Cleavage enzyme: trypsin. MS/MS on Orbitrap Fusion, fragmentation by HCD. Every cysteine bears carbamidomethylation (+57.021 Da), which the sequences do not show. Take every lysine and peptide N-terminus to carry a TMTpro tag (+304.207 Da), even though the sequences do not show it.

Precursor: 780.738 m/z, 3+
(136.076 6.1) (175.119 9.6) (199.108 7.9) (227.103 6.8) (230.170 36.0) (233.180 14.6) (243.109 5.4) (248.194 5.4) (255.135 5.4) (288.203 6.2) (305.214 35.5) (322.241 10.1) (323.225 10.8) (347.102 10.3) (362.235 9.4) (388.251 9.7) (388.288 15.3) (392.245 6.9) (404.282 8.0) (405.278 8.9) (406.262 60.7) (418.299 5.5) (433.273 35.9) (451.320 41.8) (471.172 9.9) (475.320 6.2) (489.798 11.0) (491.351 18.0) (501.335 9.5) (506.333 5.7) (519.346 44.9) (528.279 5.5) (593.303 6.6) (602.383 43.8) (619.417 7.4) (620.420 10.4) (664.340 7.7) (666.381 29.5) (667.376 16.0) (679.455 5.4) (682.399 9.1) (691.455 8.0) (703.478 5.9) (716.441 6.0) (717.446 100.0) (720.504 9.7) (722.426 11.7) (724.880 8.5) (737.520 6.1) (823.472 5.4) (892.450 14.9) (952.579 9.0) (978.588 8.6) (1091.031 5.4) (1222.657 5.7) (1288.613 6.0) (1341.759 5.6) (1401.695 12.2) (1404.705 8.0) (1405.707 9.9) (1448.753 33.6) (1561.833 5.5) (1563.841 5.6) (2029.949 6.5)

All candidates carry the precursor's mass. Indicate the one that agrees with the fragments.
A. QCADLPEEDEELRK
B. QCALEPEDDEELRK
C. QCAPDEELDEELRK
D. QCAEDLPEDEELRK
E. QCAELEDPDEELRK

Answer: A
Per candidate, the matched b and y ions number 12 for A, 7 for B, 7 for C, 8 for D and 7 for E.

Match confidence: 0.99
Ions assigned: y1 = 451.320, y3 = 720.504, y5 = 978.588, y5++ = 489.798, y7 = 1222.657, y9 = 1448.753, y9++ = 724.880, y10 = 1561.833, b1 = 433.273, b2 = 593.303, b3 = 664.340, b5 = 892.450, y3-NH3 = 703.478, a1 = 405.278, internal CAD = 347.102, internal PEED = 471.172, internal EELR = 528.279, intact tag = 305.214